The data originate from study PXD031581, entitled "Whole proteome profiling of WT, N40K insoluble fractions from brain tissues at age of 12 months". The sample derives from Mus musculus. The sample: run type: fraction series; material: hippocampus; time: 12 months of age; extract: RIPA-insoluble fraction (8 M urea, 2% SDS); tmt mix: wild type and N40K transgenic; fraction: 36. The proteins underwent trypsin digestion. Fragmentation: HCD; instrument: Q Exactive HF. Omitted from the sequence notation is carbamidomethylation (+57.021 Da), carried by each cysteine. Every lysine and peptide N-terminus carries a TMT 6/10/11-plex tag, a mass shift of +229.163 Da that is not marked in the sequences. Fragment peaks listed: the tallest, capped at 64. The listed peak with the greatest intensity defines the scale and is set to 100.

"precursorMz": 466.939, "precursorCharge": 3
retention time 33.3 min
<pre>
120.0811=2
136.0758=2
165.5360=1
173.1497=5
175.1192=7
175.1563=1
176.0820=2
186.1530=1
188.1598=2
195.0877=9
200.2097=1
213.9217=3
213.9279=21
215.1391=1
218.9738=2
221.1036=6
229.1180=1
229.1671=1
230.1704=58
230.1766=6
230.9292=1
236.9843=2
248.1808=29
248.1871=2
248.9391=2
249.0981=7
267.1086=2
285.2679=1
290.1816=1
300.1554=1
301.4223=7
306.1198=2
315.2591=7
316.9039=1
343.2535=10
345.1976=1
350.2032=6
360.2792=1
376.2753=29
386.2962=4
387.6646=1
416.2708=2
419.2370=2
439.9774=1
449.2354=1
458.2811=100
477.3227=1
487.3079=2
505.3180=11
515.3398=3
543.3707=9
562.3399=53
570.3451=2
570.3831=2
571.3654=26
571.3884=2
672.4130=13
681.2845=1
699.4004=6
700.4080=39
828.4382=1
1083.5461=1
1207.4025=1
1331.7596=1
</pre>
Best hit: LDIEHGEK 99%
Molecular formula: C56[13C]8H105N13[15N]2O19
Explained intensity: 73%
Organism: Mus musculus
Residues whose order the peaks leave open: none
Peak assignments: HG internal (195.0877); DI internal (229.1180); cleaved tag (230.1704); EH-H2O internal (249.0981); EH internal (267.1086); a1+ (315.2591); b1+ (343.2535); y4++ (350.2032); y1+ (376.2753); b5++ (419.2370); b2+ (458.2811); y2-H2O+ (487.3079); y2+ (505.3180); a3+ (543.3707); y3+ (562.3399); b3+ (571.3654); a4+ (672.4130); y4+ (699.4004); b4+ (700.4080); y5+ (828.4382)